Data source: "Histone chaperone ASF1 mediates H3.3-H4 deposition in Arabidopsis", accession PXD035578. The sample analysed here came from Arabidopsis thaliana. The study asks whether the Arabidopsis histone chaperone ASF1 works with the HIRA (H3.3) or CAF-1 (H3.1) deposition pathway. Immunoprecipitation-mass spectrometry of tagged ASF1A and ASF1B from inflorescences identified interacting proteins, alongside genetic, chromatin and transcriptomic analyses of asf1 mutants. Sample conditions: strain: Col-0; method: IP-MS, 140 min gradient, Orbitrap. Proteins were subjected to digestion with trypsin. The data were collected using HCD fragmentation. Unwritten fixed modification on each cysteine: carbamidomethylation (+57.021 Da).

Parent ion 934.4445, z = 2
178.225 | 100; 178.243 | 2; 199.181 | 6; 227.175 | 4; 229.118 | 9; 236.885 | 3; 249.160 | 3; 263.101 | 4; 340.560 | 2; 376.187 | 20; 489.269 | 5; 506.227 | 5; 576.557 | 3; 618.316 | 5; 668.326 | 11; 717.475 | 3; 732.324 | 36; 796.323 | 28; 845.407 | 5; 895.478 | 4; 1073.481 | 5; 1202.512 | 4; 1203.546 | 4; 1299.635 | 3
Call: IDFLLENNIPEM(ox)M(ox)EK
Reliability: very likely
Mods: oxidation on M12 and oxidation on M13
Precursor error: +0.1 ppm
Bond coverage: 4 of 14
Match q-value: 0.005
Fragment annotation: y6-CH4SO 732.324; y6 796.323; b3 376.187; b2 229.118; b4 489.269; y4-CH4SO 506.227; y7-CH4SO 845.407